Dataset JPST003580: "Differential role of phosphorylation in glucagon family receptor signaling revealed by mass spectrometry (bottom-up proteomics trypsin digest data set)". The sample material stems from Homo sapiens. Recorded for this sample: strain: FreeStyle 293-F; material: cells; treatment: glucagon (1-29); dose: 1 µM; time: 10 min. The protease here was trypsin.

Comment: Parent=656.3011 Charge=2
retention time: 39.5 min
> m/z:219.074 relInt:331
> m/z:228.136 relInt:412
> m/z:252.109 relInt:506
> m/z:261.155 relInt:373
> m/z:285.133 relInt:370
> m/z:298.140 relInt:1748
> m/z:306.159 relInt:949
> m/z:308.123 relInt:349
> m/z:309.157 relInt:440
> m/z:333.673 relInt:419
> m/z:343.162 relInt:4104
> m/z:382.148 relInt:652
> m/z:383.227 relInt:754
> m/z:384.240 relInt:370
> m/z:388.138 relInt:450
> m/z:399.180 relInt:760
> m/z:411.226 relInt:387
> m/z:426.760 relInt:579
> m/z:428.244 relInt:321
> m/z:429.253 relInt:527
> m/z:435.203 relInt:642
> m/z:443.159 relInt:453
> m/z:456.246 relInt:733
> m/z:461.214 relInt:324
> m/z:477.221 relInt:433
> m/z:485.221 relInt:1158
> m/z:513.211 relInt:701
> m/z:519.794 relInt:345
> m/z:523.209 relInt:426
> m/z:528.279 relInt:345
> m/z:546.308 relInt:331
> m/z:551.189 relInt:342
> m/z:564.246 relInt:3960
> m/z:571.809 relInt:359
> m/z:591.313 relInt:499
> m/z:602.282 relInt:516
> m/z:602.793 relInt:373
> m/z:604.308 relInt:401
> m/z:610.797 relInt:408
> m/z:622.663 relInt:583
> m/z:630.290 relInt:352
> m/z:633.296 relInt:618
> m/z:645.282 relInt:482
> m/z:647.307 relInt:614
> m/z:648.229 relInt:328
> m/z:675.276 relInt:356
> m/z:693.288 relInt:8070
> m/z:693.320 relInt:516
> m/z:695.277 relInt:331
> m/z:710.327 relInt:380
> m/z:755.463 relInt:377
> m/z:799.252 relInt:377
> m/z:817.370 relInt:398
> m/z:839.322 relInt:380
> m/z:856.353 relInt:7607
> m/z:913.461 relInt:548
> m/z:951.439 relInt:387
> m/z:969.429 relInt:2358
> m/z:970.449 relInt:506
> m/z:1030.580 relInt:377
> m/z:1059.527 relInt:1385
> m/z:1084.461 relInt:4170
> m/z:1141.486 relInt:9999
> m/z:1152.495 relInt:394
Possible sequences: {"[Carbamidomethyl]-LGDLYEEEMR": "moderate, 80%"}
Peak labels: 306.159 is y2; 435.203 is y3; 564.246 is y4; 693.288 is y5; 856.353 is y6; 969.429 is y7; 485.221 is y7²⁺; 1084.461 is y8; 1141.486 is y9; 228.136 is b2; 343.162 is b3; 456.246 is b4; 675.276 is y5-H2O; 839.322 is y6-NH3; 388.138 is internal EEE